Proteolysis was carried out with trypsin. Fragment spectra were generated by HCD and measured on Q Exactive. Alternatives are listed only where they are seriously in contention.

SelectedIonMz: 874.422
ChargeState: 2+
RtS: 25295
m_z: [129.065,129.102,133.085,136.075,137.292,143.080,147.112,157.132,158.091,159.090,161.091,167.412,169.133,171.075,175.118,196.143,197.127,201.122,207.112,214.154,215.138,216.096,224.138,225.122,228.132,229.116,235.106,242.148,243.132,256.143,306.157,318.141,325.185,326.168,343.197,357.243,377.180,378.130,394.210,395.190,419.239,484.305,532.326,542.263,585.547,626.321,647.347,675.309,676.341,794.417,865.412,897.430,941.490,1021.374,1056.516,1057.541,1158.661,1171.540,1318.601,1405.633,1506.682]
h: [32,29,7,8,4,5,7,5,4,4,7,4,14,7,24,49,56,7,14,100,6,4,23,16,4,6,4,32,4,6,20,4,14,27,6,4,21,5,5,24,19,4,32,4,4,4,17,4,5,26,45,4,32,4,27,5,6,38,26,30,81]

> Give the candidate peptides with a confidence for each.
- QITSFDDFFDLIMR (confidence 99%)

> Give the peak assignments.
a_2 214.15; y_12 1506.68; IT-H2O internal 197.13; prec-H2O++ 865.41; y_9 1171.54; y_4 532.33; y_7 941.49; b_2 242.15; y_11 1405.63; y_8 1056.52; b_3-NH3 326.17; y_6 794.42; y_10 1318.60; y_1 175.12; b_2-H2O 224.14; y_2 306.16; y_3 419.24; y_5 647.35; b_2-NH3 225.12; b_3-H2O 325.19; SF-CO internal 207.11; DL-CO internal 201.12; IT internal 215.14; DL internal 229.12; b_3 343.20; FDD internal 378.13; SF internal 235.11; y_1-NH3 158.09

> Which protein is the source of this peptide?
Uncharacterized protein (TRIADDRAFT_14573, B3RJG6, Trichoplax adhaerens), residues 14 to 27.